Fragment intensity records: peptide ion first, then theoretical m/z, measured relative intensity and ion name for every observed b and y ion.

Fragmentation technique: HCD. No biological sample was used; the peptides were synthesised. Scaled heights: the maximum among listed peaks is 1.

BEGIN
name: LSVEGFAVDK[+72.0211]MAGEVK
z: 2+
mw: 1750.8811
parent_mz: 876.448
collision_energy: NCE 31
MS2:
147.1128 / 0.651 = y1
201.1234 / 1.000 = b2
246.1812 / 0.290 = y2
300.1918 / 0.166 = b3
375.2238 / 0.072 = y3
432.2453 / 0.575 = y4
503.2824 / 0.488 = y5
524.7708 / 0.054 = y9(2+)
559.7900 / 0.033 = b10(2+)
633.3243 / 0.060 = b6
634.3229 / 0.285 = y6
662.3343 / 0.043 = y12(2+)
689.3396 / 0.050 = b13(2+)
726.8556 / 0.014 = y13(2+)
803.4298 / 0.035 = b8
834.4390 / 0.534 = y7
949.4659 / 0.759 = y8
1048.5343 / 0.489 = y9
1118.5729 / 0.034 = b10
1119.5714 / 0.933 = y10
1266.6399 / 0.265 = y11
1320.6504 / 0.040 = b12
1323.6613 / 0.713 = y12
1452.7039 / 0.180 = y13
1506.7145 / 0.009 = b14
1638.8043 / 0.012 = y15
END

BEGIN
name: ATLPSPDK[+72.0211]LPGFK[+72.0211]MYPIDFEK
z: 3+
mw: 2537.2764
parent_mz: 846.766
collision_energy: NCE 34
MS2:
147.1128 / 0.351 = y1
173.0921 / 0.069 = b2
326.1711 / 0.270 = y5(2+)
374.6974 / 0.105 = y6(2+)
383.2289 / 0.188 = b4
423.2238 / 0.105 = y3
538.2507 / 0.321 = y4
651.3348 / 0.150 = y5
748.3876 / 1.000 = y6
772.3787 / 0.243 = y12(2+)
828.9207 / 0.097 = y13(2+)
882.4567 / 0.218 = b8
911.4509 / 0.524 = y7
1042.4915 / 0.523 = y8
1242.6075 / 0.156 = y9
1543.7501 / 0.226 = y12
END

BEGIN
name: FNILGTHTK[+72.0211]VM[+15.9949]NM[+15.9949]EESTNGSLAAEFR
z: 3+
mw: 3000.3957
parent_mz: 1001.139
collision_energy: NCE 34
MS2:
175.1190 / 0.475 = y1
262.1186 / 1.000 = b2
322.1874 / 0.447 = y2
375.2027 / 0.166 = b3
451.2299 / 0.112 = y3
522.2671 / 0.213 = y4
593.3042 / 0.368 = y5
706.3882 / 0.234 = y6
850.4418 / 0.431 = y8
964.4847 / 0.523 = y9
1065.5323 / 0.281 = y10
1084.5786 / 0.171 = b9
1152.5643 / 0.461 = y11
1183.6470 / 0.367 = b10
1281.6069 / 0.464 = y12
1410.6495 / 0.209 = y13
END

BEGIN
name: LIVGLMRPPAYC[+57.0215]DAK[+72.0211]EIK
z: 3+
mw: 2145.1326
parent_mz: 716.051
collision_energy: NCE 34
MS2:
147.1128 / 0.676 = y1
227.1754 / 1.000 = b2
260.1969 / 0.472 = y2
326.2438 / 0.049 = b3
383.2653 / 0.064 = b4
389.2395 / 0.138 = y3
549.7604 / 0.026 = y8(2+)
589.3555 / 0.096 = y4
660.3926 / 0.271 = y5
775.4196 / 0.099 = y6
783.4910 / 0.031 = b7
910.9553 / 0.205 = y15(2+)
END

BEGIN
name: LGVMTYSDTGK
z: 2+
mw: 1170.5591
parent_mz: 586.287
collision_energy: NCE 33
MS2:
147.1128 / 0.147 = y1
171.1128 / 0.368 = b2
204.1343 / 0.089 = y2
270.1812 / 0.409 = b3
305.1819 / 0.341 = y3
401.2217 / 0.030 = b4
420.2089 / 0.117 = y4
451.6998 / 0.019 = y8(2+)
507.2409 / 0.389 = y5
670.3043 / 0.477 = y6
771.3519 / 0.969 = y7
902.3924 / 1.000 = y8
1001.4608 / 0.138 = y9
1058.4823 / 0.440 = y10
END

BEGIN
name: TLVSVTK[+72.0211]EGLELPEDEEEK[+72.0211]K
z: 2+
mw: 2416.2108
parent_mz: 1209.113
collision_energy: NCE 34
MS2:
147.1128 / 0.061 = y1
215.1390 / 0.509 = b2
314.2074 / 0.132 = b3
347.2289 / 0.263 = y2
401.2395 / 0.130 = b4
476.2715 / 0.092 = y3
500.3079 / 0.039 = b5
601.3555 / 0.024 = b6
605.3141 / 0.121 = y4
734.3567 / 0.186 = y5
801.4716 / 0.019 = b7
849.3836 / 0.138 = y6
930.5142 / 0.027 = b8
978.4262 / 0.047 = y7
987.5357 / 0.034 = b9
1075.4790 / 1.000 = y8
1188.5630 / 0.281 = y9
1317.6056 / 0.111 = y10
1430.6897 / 0.057 = y11
1487.7112 / 0.178 = y12
1616.7538 / 0.065 = y13
1816.8699 / 0.020 = y14
1917.9175 / 0.021 = y15
END